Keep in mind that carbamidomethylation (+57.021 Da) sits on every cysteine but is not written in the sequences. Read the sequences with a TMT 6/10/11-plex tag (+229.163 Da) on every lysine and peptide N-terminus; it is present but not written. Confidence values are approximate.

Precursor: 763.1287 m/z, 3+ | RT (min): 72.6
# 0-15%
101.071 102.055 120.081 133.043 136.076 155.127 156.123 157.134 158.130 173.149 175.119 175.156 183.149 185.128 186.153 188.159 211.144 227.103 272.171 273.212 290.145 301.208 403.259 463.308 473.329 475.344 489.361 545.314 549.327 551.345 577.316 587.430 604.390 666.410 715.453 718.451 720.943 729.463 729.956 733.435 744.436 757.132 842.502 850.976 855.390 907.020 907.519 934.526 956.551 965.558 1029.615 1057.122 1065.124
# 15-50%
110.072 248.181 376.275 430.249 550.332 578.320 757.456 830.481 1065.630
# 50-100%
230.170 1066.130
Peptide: KLLQCLSRPEEVK, 99%
Modifications: only the fixed ones
Elemental formula: C93[13C]12H182N23[15N]3O27S
Calculated mass: 2286.3702 Da
Protein's organism: Bos taurus
Measured neutral mass: 2286.364 Da
Fragment annotation:
- Imm-Q, 101.07
- Imm-E, 102.06
- Imm-C(cam), 133.04
- intact tag, 230.17
- y1, 376.28
- y2, 475.34
- b5^2, 551.35
- b1, 587.43
- y3, 604.39
- b8-17^2, 720.94
- b8^2, 729.46
- y4, 733.44
- precursor-18^3, 757.13
- precursor-17^3, 757.46
- y5, 830.48
- b10^2, 842.50
- y12^2, 850.98
- b11^2, 907.02
- b11^2 isotope, 907.52
- b12^2, 956.55

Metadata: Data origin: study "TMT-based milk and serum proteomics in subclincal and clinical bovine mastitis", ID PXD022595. In terms of species, the sample is from Bos taurus. Conditions of this sample: material: serum. Cleavage enzyme: trypsin. Measurements were performed with Q Exactive as the instrument.